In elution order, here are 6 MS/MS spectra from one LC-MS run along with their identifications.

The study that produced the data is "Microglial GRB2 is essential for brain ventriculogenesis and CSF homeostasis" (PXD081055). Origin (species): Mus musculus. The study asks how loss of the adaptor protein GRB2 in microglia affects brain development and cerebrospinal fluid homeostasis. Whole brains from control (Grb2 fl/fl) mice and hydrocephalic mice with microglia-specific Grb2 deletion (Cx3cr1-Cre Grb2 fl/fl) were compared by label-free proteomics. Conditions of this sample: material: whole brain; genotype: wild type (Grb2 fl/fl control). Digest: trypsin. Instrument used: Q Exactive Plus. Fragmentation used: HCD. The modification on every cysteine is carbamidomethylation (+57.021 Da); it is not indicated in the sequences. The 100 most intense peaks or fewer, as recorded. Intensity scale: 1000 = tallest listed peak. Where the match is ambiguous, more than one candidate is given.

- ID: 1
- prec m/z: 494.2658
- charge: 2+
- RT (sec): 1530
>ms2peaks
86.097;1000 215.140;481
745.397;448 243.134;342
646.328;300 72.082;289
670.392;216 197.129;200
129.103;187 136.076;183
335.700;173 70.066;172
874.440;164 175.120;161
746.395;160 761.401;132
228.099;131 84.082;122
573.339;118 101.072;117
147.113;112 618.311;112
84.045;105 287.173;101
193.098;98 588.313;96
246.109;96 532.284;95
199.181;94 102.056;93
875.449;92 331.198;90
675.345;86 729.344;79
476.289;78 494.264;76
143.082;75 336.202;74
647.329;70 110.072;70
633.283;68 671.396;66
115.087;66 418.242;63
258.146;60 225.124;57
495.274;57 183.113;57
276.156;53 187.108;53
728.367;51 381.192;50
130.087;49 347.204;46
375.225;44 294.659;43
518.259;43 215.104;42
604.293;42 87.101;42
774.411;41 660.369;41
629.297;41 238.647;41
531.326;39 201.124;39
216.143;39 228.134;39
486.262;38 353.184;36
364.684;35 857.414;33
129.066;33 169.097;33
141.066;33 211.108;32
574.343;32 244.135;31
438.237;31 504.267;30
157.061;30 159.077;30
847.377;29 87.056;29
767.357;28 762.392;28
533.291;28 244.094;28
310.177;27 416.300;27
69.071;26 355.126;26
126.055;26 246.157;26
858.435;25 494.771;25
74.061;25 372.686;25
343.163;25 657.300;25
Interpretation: IEVNNATAR
Probability correct: 0.99
Mass error: +2.6 ppm
Peak assignments:
  86.097 L/I immonium
  215.140 a2+
  745.397 y7+
  243.134 b2+
  646.328 y6+
  72.082 V immonium
  874.440 y8+
  175.120 y1+
  746.395 y7+ isotope
  84.045 E-H2O immonium
  532.284 y5+
  102.056 E immonium
  875.449 y8+ isotope
  494.264 prec++
  647.329 y6+ isotope
  418.242 y4+
  225.124 b2-H2O+
  728.367 y7-NH3+
  347.204 y3+
  87.101 L/I immonium isotope
  629.297 y6-NH3+
  216.143 a2+ isotope
  857.414 y8-NH3+
  438.237 b4-H2O+
  87.056 N immonium
  533.291 y5+ isotope
  246.157 y2+
  74.061 T immonium
  343.163 int. EVN

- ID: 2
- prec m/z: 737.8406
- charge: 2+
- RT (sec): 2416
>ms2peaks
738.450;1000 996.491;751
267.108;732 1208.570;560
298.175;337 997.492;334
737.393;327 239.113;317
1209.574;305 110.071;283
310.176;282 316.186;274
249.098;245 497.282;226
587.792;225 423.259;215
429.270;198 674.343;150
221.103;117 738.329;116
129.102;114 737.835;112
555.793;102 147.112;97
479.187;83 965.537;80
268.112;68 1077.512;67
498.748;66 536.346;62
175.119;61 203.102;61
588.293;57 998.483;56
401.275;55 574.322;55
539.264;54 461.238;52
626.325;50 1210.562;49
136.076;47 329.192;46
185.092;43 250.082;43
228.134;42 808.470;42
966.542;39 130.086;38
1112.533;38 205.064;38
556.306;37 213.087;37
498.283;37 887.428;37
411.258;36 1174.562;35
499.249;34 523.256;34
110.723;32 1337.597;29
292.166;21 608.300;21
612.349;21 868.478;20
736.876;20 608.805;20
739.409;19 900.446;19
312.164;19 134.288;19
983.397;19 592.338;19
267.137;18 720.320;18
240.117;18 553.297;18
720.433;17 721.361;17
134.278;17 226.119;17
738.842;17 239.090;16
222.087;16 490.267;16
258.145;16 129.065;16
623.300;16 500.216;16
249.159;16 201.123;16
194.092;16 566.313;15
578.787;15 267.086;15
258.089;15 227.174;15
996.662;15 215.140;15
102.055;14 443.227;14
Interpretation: HEPDPCLEPAPGR
Probability correct: 0.99
Mass error: -0.3 ppm
Peak assignments:
  996.491 y9+
  267.108 b2+
  1208.570 y11+
  997.492 y9+ isotope
  239.113 a2+
  1209.574 y11+ isotope
  110.071 H immonium
  249.098 b2-H2O+
  497.282 y5+
  737.835 prec++
  479.187 b4+
  268.112 b2+ isotope
  498.748 y9++
  175.119 y1+
  626.325 y6+
  329.192 y3+
  185.092 int. PD-CO
  213.087 int. PD
  498.283 y5+ isotope
  499.249 y9++ isotope
  312.164 y3-NH3+
  240.117 a2+ isotope
  226.119 int. APG
  500.216 int. PCLE
  258.089 int. PC
  102.055 E immonium

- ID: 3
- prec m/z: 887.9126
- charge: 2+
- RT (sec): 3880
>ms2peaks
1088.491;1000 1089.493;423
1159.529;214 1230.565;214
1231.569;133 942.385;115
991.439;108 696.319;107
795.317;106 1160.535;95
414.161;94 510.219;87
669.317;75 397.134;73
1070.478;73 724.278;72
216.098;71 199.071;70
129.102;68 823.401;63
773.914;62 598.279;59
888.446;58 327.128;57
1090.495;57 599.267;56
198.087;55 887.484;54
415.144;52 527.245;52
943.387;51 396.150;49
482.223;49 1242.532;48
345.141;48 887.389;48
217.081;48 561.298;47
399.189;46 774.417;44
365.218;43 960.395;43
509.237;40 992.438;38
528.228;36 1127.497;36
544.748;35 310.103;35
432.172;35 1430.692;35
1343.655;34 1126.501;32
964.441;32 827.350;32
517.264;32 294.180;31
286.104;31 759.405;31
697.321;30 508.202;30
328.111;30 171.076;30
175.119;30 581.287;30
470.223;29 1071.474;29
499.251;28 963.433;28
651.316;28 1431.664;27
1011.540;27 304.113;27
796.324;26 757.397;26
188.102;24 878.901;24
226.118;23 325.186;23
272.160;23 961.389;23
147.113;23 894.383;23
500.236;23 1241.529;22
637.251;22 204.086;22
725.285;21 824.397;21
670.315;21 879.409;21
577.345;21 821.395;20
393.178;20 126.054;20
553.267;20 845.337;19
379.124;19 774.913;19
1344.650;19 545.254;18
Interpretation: QSESIAAPPVASEDMDK
Probability correct: 0.99
Mass error: +0.9 ppm
Peak assignments:
  1088.491 y10+
  1089.493 y10+ isotope
  1159.529 y11+
  1230.565 y12+
  1231.569 y12+ isotope
  991.439 y9+
  795.317 y7+
  1160.535 y11+ isotope
  414.161 b4-H2O+
  669.317 b7-H2O+
  1070.478 y10-H2O+
  724.278 y6+
  216.098 b2+
  199.071 b2-NH3+
  129.102 y1-H2O+
  598.279 b6-H2O+
  327.128 b3-H2O+
  1090.495 y10+ 2nd isotope
  599.267 b6-NH3+
  198.087 b2-H2O+
  415.144 b4-NH3+
  527.245 b5-H2O+
  345.141 b3+
  217.081 int. SE
  365.218 int. APPV
  992.438 y9+ isotope
  528.228 b5-NH3+
  544.748 y10++
  432.172 b4+
  1430.692 y14+
  1343.655 y13+
  294.180 int. PPV
  286.104 int. SES-H2O
  508.202 y4+
  328.111 b3-NH3+
  1071.474 y10-H2O+ isotope
  304.113 int. SES
  796.324 y7+ isotope
  188.102 a2+
  878.901 prec-H2O++
  272.160 int. SIA
  147.113 y1+
  894.383 y8+
  637.251 y5+
  725.285 y6+ isotope
  670.315 b7-H2O+ isotope
  879.409 prec-H2O++ isotope
  393.178 y3+
  1344.650 y13+ isotope
  545.254 y10++ isotope

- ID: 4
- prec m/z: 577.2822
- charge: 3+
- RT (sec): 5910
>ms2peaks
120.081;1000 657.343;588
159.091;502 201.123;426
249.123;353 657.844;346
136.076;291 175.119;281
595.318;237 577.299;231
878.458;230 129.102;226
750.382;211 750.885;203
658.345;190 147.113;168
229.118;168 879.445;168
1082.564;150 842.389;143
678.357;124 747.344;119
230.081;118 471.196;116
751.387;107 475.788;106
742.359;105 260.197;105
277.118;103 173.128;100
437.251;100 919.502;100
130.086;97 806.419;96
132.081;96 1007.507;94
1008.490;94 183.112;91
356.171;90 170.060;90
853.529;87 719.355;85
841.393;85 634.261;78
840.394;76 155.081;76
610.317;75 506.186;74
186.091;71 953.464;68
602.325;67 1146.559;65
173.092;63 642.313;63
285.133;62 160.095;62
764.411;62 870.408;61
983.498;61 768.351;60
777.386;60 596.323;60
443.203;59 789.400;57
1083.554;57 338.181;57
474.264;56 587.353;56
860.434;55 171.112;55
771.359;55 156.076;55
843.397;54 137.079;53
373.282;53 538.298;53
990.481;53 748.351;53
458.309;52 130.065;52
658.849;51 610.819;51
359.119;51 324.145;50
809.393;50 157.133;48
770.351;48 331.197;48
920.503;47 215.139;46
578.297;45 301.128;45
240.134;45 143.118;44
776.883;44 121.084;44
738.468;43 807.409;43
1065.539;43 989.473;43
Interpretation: IDAFHYIQM[+15.9949]GTVYR
Probability correct: 0.99
Mass error: -2.7 ppm
Peak assignments:
  120.081 F immonium
  201.123 a2+
  136.076 Y immonium
  175.119 y1+
  595.318 y5+
  229.118 b2+
  1082.564 y9-CH4SO+
  678.357 y6-CH4SO+
  747.344 b6+
  471.196 int. DAFH
  742.359 y6+
  437.251 y3+
  919.502 y8-CH4SO+
  806.419 y7-CH4SO+
  356.171 int. AFH
  719.355 a6+
  610.317 y10-CH4SO++
  1146.559 y9+
  642.313 y10++
  870.408 y7+
  983.498 y8+
  596.323 y5+ isotope
  338.181 y2+
  860.434 b7+
  137.079 Y immonium isotope
  538.298 y4+
  748.351 b6+ isotope
  610.819 y10-CH4SO++ isotope
  920.503 y8-CH4SO+ isotope
  121.084 F immonium isotope

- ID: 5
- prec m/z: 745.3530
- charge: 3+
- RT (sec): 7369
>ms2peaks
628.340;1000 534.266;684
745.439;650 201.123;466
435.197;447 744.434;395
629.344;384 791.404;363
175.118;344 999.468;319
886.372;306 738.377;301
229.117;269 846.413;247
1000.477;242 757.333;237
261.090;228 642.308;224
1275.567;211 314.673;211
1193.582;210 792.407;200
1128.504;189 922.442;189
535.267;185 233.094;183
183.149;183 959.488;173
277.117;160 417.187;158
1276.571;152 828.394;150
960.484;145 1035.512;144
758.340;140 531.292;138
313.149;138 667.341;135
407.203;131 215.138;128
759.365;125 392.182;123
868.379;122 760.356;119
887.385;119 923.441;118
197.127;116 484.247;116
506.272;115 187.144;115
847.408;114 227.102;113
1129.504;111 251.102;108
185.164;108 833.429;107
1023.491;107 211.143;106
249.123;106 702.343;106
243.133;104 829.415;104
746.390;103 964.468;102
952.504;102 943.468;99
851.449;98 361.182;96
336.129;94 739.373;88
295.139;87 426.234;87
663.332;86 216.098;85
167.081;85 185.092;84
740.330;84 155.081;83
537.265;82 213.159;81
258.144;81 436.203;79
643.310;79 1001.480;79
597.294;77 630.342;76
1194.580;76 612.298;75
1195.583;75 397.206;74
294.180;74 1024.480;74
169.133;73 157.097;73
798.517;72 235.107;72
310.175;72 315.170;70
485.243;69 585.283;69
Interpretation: [-17.0265]-QHSVVPSQIFELEDGTSSYK
Probability correct: 0.90
Mass error: -7.5 ppm
Peak assignments:
  534.266 b5+
  435.197 b4+
  999.468 y9+
  886.372 y8+
  846.413 b8+
  1000.477 y9+ isotope
  757.333 y7+
  642.308 y6+
  1275.567 y11+
  1128.504 y10+
  535.267 b5+ isotope
  959.488 b9+
  417.187 b4-H2O+
  1276.571 y11+ isotope
  828.394 b8-H2O+
  960.484 b9+ isotope
  758.340 y7+ isotope
  313.149 y6-NH3++
  407.203 a4+
  506.272 a5+
  1129.504 y10+ isotope
  702.343 int. PSQIFE
  336.129 b3+
  426.234 int. PSQI
  436.203 b4+ isotope
  643.310 y6+ isotope
  1001.480 y9+ 2nd isotope
  397.206 y3+
  310.175 y2+
  585.283 y5+

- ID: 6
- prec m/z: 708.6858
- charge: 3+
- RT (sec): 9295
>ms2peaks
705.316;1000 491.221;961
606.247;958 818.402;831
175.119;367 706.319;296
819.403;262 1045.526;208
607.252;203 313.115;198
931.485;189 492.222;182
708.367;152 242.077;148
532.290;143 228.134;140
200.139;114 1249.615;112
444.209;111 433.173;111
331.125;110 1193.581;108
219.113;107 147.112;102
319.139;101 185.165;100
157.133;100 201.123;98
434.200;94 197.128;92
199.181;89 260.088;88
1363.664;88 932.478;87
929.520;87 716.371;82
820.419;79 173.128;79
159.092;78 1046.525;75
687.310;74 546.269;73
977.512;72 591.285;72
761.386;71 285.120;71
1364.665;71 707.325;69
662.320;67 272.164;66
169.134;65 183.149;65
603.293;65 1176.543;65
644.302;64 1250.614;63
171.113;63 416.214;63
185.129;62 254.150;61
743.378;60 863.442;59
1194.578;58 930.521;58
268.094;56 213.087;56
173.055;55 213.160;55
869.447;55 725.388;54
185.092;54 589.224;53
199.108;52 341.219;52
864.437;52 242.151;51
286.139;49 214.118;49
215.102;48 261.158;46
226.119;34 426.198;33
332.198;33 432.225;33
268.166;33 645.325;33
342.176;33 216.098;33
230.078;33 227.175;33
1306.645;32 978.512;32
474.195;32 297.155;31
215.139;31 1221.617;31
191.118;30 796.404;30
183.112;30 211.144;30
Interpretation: GDSALFAVNGFNILVDGGSDR
Probability correct: 0.99
Mass error: +3.4 ppm
Peak assignments:
  705.316 y7+
  491.221 y5+
  606.247 y6+
  818.402 y8+
  175.119 y1+
  706.319 y7+ isotope
  819.403 y8+ isotope
  1045.526 y10+
  607.252 y6+ isotope
  313.115 b4-H2O+
  931.485 y9+
  492.222 y5+ isotope
  242.077 b3-H2O+
  228.134 int. NI
  200.139 int. NI-CO
  1249.615 y12+
  444.209 b5+
  331.125 b4+
  219.113 int. FA
  319.139 int. NGF
  185.165 int. LV-CO
  157.133 int. AL-CO
  434.200 y4+
  199.181 int. IL-CO
  260.088 b3+
  1363.664 y13+
  1046.525 y10+ isotope
  687.310 y7-H2O+
  761.386 b8+
  1364.665 y13+ isotope
  707.325 y7+ 2nd isotope
  662.320 b7+
  1176.543 b12-NH3+
  644.302 b7-H2O+
  1250.614 y12+ isotope
  171.113 int. AV
  416.214 a5+
  185.129 int. AL
  743.378 b8-H2O+
  173.055 b2+
  213.160 int. LV
  589.224 y6-NH3+
  341.219 int. NIL
  214.118 int. VN
  215.102 int. VD
  261.158 int. LF
  426.198 b5-H2O+
  332.198 int. ALF
  432.225 int. FAVN
  342.176 int. AVNG
  230.078 int. DGG
  227.175 int. IL
  1306.645 b13+
  474.195 y5-NH3+
  191.118 int. FA-CO